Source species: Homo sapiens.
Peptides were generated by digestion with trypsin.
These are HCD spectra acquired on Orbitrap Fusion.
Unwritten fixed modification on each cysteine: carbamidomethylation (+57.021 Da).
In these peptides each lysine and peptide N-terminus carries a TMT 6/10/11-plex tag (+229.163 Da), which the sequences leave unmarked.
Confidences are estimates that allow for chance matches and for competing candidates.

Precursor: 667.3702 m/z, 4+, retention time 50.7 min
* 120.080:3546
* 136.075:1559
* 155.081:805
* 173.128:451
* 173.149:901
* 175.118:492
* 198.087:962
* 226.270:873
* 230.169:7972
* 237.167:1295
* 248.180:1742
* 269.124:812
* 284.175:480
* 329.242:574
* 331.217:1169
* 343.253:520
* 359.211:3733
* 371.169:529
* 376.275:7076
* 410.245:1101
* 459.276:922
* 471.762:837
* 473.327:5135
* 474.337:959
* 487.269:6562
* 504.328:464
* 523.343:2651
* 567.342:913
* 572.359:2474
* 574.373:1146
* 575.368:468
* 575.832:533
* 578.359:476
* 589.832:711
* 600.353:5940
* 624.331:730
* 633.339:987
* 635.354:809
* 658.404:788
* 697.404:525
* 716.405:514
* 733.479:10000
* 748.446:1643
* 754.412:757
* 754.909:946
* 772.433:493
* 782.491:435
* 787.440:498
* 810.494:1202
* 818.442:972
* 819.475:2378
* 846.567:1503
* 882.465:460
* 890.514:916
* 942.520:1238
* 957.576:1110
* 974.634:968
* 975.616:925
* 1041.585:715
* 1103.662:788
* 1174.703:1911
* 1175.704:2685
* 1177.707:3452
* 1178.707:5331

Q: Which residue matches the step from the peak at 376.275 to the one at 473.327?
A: Gap: 97.052 | Match: proline (P) | Residue mass: 97.053

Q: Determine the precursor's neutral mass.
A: Neutral mass: 2665.452 Da; formula: (m/z − 1.00728) × 4.

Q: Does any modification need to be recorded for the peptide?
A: Negative.

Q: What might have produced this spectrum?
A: VTHLFDVHSLEQQSEITPK
Match confidence: 99%
Other contenders: n/a

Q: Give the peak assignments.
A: 230.169 tag ion; 376.275 y1; 473.327 y2; 120.080 imm. F; 237.167 y2 2+; 942.520 b6; 574.373 y3; 633.339 b9 2+; 818.442 b12 2+; 754.909 b11 2+ M+1; 567.342 b3; 471.762 b6 2+; 754.412 b11 2+; 624.331 b9-H2O 2+; 1041.585 b7; 589.832 b8 2+; 329.242 b1; 284.175 b3 2+; 882.465 b13 2+

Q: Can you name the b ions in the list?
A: b1, b3, b6, b7, b8, b9, b11, b12 and b13.